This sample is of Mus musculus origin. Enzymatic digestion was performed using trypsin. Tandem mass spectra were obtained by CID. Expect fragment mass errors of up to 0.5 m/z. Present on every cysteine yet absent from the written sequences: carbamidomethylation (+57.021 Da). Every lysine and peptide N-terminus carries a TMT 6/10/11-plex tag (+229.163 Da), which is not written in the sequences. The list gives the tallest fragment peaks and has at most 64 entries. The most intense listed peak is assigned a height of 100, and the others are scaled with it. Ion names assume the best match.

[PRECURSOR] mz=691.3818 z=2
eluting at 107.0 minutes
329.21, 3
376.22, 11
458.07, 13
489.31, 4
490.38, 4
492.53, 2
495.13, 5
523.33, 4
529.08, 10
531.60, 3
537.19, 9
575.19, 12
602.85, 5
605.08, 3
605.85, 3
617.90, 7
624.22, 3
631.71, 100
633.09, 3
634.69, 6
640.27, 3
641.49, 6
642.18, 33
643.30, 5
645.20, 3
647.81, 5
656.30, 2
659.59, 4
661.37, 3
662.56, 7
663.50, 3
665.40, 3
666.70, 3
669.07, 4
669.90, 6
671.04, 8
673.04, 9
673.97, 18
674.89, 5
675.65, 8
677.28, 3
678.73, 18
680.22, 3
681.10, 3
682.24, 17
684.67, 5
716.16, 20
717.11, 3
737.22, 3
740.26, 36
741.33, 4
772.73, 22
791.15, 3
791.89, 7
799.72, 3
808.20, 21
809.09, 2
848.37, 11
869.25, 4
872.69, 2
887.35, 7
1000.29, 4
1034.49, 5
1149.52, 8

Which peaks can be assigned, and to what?
- 495.13: y4
- 642.18: y5
- 329.21: b1
- 740.26: b5
- 887.35: b6
- 1034.49: b7
- 1149.52: b8
- 523.33: b3-NH3
- 682.24: p-H2O++
- 643.30: y5 iso1

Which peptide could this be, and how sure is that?
#1 VNPTVFFDIT [99%]

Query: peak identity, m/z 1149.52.
m/z 1149.52: b8, the first 8 residues (VNPTVFFD), charge 1+.

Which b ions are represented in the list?
b1, b5, b6, b7 and b8.

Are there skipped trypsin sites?
Missed sites: 0.

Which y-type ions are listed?
y4 and y5.